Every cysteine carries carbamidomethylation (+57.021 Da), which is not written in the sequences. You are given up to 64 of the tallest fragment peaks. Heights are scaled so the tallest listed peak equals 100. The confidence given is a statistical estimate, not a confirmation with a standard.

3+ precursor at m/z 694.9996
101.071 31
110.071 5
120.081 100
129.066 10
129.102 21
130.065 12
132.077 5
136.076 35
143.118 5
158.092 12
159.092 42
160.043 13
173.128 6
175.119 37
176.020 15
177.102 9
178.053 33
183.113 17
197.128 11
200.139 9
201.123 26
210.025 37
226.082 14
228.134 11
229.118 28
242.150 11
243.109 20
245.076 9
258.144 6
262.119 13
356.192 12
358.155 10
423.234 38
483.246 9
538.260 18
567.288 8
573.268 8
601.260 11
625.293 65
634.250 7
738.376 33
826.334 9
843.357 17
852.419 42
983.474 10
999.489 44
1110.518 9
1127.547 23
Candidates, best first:
1. LDEGWNQIQFNLSDFTR [0.99]
Modified residues: none | Elemental formula: C93H135N25O30 | Calculated monoisotopic mass: 2081.9807 Da | Share of listed intensity explained: 69% | Neutral mass: 2081.977 Da | Order not fixed by the main ion series: L1-D2, E3-W5, N6-Q7, F15-T16
Annotated peaks:
101.071 31 immonium Q
110.071 5 n/a
120.081 100 immonium F
129.066 10 n/a
129.102 21 n/a
130.065 12 n/a
132.077 5 n/a
136.076 35 n/a
143.118 5 n/a
158.092 12 y1-NH3
159.092 42 immonium W
160.043 13 n/a
173.128 6 n/a
175.119 37 y1
176.020 15 n/a
177.102 9 n/a
178.053 33 n/a
183.113 17 n/a
197.128 11 n/a
200.139 9 int. NL-CO
201.123 26 a2
210.025 37 n/a
226.082 14 n/a
228.134 11 int. NL
229.118 28 b2
242.150 11 int. QI
243.109 20 int. NQ
245.076 9 int. DE
258.144 6 n/a
262.119 13 int. FN
356.192 12 int. NQI
358.155 10 n/a
423.234 38 y3
483.246 9 n/a
538.260 18 y4
567.288 8 n/a
573.268 8 a5
601.260 11 b5
625.293 65 y5
634.250 7 n/a
738.376 33 y6
826.334 9 b7-NH3
843.357 17 b7
852.419 42 y7
983.474 10 n/a
999.489 44 y8
1110.518 9 y9-NH3
1127.547 23 y9

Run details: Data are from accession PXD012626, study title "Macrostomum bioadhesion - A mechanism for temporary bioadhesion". Sample source (organism): Macrostomum lignano. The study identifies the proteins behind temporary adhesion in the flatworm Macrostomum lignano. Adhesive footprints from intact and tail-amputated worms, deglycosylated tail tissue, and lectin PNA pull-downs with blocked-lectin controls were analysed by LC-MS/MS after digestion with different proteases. Sample conditions: strain: DV1; material: adhesive footprints. Proteolysis was carried out with trypsin. The fragmentation method was HCD, and the measurements were made on Q Exactive.